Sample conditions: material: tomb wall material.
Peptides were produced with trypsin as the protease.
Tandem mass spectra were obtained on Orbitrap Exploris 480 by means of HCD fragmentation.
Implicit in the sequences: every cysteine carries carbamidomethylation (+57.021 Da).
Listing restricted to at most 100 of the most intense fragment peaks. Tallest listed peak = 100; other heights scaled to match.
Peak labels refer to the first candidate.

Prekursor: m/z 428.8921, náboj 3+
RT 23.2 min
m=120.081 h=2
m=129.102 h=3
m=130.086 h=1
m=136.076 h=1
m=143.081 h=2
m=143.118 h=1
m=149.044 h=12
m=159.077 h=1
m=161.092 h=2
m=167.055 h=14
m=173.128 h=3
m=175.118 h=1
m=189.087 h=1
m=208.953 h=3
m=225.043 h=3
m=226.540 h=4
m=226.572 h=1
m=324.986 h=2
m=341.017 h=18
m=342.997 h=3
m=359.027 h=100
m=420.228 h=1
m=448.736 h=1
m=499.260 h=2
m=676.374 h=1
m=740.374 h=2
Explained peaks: y5 = 740.374 | y6 2+ +V = 420.228 | y7 2+ +G = 448.736 | y8 2+ +T = 499.260 | b2 +ST = 189.087 | y1-H2O = 129.102 | y1-NH3 = 130.086 | y5-CH4SO = 676.374 | a2 = 161.092 | F immonium = 120.081
Candidate: STVTGVE[Methyl]M[Oxidation]FRK
How sure: outside chance, 25%
Also possible: STVTGVEM[Oxidation]FR[Methyl]K, outside chance, 15%; another sequence or form, uncertain, 60%
Same sequence; the site is what is uncertain.